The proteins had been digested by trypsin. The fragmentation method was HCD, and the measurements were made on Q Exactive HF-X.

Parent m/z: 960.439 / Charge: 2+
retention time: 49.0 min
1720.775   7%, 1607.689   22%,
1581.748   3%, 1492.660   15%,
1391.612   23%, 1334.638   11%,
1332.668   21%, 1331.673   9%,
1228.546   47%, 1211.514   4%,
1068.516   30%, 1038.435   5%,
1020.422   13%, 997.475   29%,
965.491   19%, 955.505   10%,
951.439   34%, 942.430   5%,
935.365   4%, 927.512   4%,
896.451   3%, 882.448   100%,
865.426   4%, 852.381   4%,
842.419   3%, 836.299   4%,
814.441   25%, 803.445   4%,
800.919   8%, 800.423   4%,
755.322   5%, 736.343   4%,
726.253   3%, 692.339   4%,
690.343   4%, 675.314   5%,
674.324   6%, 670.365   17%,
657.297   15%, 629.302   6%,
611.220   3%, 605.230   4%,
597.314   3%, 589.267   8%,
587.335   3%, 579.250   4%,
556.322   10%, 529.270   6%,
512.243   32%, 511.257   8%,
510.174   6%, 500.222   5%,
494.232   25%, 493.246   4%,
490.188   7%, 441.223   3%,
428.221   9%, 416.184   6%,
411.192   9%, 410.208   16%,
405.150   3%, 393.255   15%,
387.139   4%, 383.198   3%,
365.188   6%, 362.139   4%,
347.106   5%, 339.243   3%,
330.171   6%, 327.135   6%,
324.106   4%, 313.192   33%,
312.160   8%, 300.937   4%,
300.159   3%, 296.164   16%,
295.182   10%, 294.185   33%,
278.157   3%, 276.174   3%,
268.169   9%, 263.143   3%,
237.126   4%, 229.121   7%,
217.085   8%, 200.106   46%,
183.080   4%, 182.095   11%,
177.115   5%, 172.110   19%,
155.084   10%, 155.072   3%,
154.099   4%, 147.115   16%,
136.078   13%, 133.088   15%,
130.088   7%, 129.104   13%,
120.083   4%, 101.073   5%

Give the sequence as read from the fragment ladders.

The precursor appears at m/z 960.439 with charge 2+; its neutral mass is 1918.863 Da.

For the y series, read from the C-terminus and start from water plus a proton (19.018):
y1 147.115: +128.097 = K
y2 294.185: +147.070 = F
y3 393.255: +99.070 = V
y4 556.322: +163.067 = Y
y5 670.365: +114.043 = N
y7 882.448: +212.083 = perhaps D + P (order unknown)
y8 997.475: +115.027 = D
y9 1068.516: +71.041 = A
y10 1228.546: +160.030 = C(+57.02)
y11 1391.612: +163.066 = Y
y12 1492.660: +101.048 = T
y13 1607.689: +115.029 = D
y14 1720.775: +113.086 = L/I
The gap from the last y ion to the whole peptide (MH+) is 199.10, which corresponds to perhaps A + Q (order unknown)

The b series is read from the N-terminus and starts from a proton (1.007):
b2 200.106: +199.099 = perhaps A + Q (order unknown)
b3 313.192: +113.086 = L/I
b4 428.221: +115.029 = D
b5 529.270: +101.049 = T
b6 692.339: +163.069 = Y
b 1038.435: +346.096 = perhaps C(+57.02) + W (order unknown)

From these steps alone: <gap 199.099>LDTYC[Carbamidomethyl]AD<gap 212.083>NYVFK. Leu and Ile weigh the same, so both are written L.

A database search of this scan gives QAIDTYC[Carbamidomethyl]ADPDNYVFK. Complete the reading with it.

199.099 = QA (calculated 199.096)
212.083 = PD (calculated 212.080)
Whole peptide: calculated 1918.841 Da, measured 1918.863.

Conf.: 99%
What each peak is: 147.115: y1 +K | 294.185: y2 +F | 393.255: y3 +V | 556.322: y4 +Y | 670.365: y5 +N | 882.448: y7 +PD | 997.475: y8 +D | 1068.516: y9 +A | 1228.546: y10 +C[Carbamidomethyl] | 1391.612: y11 +Y | 1492.660: y12 +T | 1607.689: y13 +D | 1720.775: y14 +I | 200.106: b2 +QA | 313.192: b3 +I | 428.221: b4 +D | 529.270: b5 +T | 692.339: b6 +Y | 1038.435: b9 +C[Carbamidomethyl]AD | 129.104: y1-H2O | 130.088: y1-NH3 | 276.174: y2-H2O | 865.426: y7-NH3 | 1211.514: y10-NH3 | 852.381: y14-NH3 2+ | 182.095: b2-H2O | 183.080: b2-NH3 | 295.182: b3-H2O | 296.164: b3-NH3 | 410.208: b4-H2O | 411.192: b4-NH3 | 511.257: b5-H2O | 512.243: b5-NH3 | 674.324: b6-H2O | 675.314: b6-NH3 | 1020.422: b9-H2O | 101.073: a1 | 172.110: a2 | 951.439: precursor-H2O 2+ | 217.085: int(DT) | 229.121: int(ID) | 263.143: int(YV) | 300.159: int(AID) | 312.160: int(IDT-H2O) | 324.106: int(YC[Carbamidomethyl]) | 327.135: int(PDN) | 330.171: int(IDT) | 347.106: int(C[Carbamidomethyl]AD) | 510.174: int(YC[Carbamidomethyl]AD) | 589.267: int(PDNYV) | 736.343: int(PDNYVF) | 120.083: imm F | 136.078: imm Y